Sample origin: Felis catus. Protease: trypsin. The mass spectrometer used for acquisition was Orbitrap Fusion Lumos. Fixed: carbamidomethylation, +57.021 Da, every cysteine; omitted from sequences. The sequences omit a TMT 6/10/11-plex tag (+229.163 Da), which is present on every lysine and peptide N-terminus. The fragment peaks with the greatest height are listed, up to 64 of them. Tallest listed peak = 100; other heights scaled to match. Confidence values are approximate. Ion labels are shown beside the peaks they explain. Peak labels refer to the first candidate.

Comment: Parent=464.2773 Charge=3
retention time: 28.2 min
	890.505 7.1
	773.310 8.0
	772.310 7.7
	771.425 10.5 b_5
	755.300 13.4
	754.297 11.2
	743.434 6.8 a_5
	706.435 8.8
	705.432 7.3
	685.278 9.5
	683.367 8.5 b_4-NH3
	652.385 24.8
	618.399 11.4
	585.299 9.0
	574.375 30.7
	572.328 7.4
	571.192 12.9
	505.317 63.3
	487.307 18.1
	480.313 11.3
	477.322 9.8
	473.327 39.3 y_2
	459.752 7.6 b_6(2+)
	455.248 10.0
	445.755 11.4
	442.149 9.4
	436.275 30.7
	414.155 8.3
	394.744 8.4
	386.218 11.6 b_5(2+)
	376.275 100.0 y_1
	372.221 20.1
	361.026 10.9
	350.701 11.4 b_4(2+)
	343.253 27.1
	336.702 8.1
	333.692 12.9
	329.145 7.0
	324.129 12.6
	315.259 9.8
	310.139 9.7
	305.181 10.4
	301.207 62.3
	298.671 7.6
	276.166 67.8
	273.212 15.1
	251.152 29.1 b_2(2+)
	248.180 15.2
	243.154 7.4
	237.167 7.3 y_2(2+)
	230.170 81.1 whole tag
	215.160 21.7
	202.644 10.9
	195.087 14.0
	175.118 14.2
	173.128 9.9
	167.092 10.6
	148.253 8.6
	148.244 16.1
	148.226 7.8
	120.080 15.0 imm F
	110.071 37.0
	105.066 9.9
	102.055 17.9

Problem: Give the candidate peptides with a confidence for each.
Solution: RDAQAFPK
Confidence: 99%

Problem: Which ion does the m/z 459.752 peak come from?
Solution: The ion at m/z 459.752 is b_6(2+), corresponding to the first 6 residues (RDAQAF), charge 2+.

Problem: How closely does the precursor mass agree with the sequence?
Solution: Error in ppm: -2.4 (calculated m/z 464.2784).

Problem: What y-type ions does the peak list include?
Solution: y1 and y2.

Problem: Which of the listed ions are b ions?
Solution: b2, b4, b5 and b6.